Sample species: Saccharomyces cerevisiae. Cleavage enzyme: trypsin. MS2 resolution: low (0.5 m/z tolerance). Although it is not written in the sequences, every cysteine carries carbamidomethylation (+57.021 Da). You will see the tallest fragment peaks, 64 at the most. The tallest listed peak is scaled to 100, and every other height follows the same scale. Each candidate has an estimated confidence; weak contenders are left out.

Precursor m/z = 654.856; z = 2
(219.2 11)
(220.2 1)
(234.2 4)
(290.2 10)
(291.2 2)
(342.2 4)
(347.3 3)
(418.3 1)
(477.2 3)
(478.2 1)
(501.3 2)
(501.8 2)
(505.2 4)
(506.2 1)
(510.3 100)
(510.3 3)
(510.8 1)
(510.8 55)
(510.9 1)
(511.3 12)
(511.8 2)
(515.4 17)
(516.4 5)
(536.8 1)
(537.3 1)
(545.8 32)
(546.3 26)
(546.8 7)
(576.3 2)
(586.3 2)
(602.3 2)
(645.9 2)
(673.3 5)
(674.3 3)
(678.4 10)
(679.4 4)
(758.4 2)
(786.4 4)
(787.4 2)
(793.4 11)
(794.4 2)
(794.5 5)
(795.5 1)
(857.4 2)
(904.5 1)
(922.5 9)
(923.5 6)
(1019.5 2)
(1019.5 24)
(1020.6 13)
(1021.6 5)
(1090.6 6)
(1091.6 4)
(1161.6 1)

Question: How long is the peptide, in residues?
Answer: Length: 11 residues.

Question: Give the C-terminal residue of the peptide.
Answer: Asparagine (N).

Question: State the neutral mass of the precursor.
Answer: 1307.697 Da, from (m/z − 1.00728) × 2.

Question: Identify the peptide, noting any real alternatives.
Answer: FAANVQIYLRN (0.90); or FAANVQYILRN (0.05)

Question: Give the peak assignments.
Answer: 219.2 is b2+, 290.2 is b3+, 510.3 is y8++, 545.8 is y9++, 645.9 is prec-H2O++, 678.4 is y5+, 679.4 is y5+ isotope, 1019.5 is y8+, 1090.6 is y9+, 1091.6 is y9+ isotope

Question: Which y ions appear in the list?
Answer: y5, y8 and y9.

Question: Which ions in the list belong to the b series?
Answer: b2 and b3.